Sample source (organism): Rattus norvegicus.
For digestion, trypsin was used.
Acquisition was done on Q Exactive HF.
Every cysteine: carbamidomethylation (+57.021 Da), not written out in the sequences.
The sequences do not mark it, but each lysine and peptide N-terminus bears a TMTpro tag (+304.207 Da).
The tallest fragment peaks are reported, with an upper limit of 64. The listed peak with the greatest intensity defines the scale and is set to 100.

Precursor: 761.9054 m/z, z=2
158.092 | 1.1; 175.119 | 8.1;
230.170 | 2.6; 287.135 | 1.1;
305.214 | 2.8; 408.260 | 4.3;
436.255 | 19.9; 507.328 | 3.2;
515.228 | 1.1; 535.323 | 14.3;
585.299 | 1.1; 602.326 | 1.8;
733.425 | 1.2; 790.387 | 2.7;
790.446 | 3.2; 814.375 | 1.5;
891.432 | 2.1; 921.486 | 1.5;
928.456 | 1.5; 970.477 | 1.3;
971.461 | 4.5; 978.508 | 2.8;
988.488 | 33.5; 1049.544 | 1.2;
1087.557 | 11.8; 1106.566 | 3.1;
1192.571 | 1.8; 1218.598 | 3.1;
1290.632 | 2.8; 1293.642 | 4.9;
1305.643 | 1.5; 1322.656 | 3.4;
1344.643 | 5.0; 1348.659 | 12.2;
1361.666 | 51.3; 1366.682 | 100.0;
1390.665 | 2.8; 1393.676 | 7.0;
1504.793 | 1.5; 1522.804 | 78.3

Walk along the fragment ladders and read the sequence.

The neutral mass is 1521.796 Da for the 2+ precursor at m/z 761.9054.

y series, read from the C-terminus, starting from water plus a proton (19.018):
y1 175.119: +156.101 = R
y? 602.326: +427.207 = a gap that this step does not resolve
y? 790.387: +188.061 = perhaps G + M, or S + T (order unknown)
y? 891.432: +101.045 = T
y? 988.488: +97.056 = P
y? 1087.557: +99.069 = V
Last y ion to MH+: 435.25 = M with the terminal +304.21

b series (read from the N-terminus; start 1.007, a proton):
b1 436.255: +435.248 = M with the terminal +304.21
b2 535.323: +99.068 = V
b4 733.425: +198.102 = perhaps P + T (order unknown)
b5 790.446: +57.021 = G
b6 921.486: +131.040 = M
b7 978.508: +57.022 = G
b8 1049.544: +71.036 = A
b9 1106.566: +57.022 = G
Subtracting water and the last b ion from MH+: 398.23 = a gap that this step does not resolve

Given the precursor mass, the b ion at 1106.566 and the y ion at 175.119 break bonds that are 242.13 apart: perhaps E + L/I (order unknown)

These singly charged ions give only part of the sequence: MVPTGMGAG<gap 242.13>R.

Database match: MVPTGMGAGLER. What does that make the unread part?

Gap 242.13 -> LE (242.127)
The peptide's calculated mass is 1521.797 Da.

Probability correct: 99%
Explained peaks: 175.12 -> y1; 602.33 -> y6; 790.39 -> y8; 891.43 -> y9; 988.49 -> y10; 1087.56 -> y11; 436.26 -> b1; 535.32 -> b2; 733.43 -> b4; 790.45 -> b5; 921.49 -> b6; 978.51 -> b7; 1049.54 -> b8; 1106.57 -> b9; 158.09 -> y1-NH3; 287.14 -> y2-NH3; 585.30 -> y6-NH3; 970.48 -> y10-H2O; 971.46 -> y10-NH3; 408.26 -> a1; 507.33 -> a2; 1522.80 -> precursor; 515.23 -> int. PTGMGA; 305.21 -> cleaved tag